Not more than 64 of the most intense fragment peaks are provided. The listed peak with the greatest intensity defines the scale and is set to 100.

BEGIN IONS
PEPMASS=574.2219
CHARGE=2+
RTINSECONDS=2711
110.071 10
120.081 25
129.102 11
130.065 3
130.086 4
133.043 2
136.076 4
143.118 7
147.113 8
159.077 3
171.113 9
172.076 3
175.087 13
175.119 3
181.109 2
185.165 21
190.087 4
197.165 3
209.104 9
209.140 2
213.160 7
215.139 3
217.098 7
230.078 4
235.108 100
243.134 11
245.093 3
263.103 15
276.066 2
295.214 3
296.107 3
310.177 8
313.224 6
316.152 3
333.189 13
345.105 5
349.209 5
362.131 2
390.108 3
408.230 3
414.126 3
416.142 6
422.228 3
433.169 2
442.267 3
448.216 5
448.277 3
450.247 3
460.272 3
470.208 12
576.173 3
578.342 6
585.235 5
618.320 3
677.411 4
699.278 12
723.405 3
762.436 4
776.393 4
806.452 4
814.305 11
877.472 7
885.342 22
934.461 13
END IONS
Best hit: DFADNDC[Carbamidomethyl]YK (99%)
Molecular formula: C48H66N12O19S; Error: +0.4 ppm; Matched intensity: 53%; Cleavages seen: 7 of 8; From protein: Glucose-6-phosphate isomerase (pgi, Q8RHH5); Location: 242-250; Taxon: Fusobacterium nucleatum; Precursor neutral mass: 1146.429 Da; Stretches of unproven order: D1-F2
Assigned peaks:
147.113,y1 +K
310.177,y2 +Y
470.208,y3 +C[Carbamidomethyl]
585.235,y4 +D
699.278,y5 +N
814.305,y6 +D
885.342,y7 +A
263.103,b2 +DF
129.102,y1-18
130.086,y1-17
245.093,b2-18
235.108,a2
230.078,internal DN
276.066,internal DC[Carbamidomethyl]
345.105,internal DND
390.108,internal NDC[Carbamidomethyl]
416.142,internal ADND
120.081,immonium F
133.043,immonium C(cam)
136.076,immonium Y
Looks chimeric with: VIGTGTGLDSAR/2 at m/z 573.81, with y1 175.119, b2 213.160, y3 333.189, y4 448.216, y6 618.320, y8 776.393, y10 934.461

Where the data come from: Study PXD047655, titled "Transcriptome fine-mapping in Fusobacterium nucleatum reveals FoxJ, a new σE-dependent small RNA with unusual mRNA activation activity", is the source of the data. The sample material stems from Fusobacterium nucleatum subsp. nucleatum ATCC 23726. Sample details: strain: ATCC 23726; material: cells; genome: NZ_CP028109.1. The protease here was trypsin. Fragmentation: HCD; instrument: Orbitrap Fusion.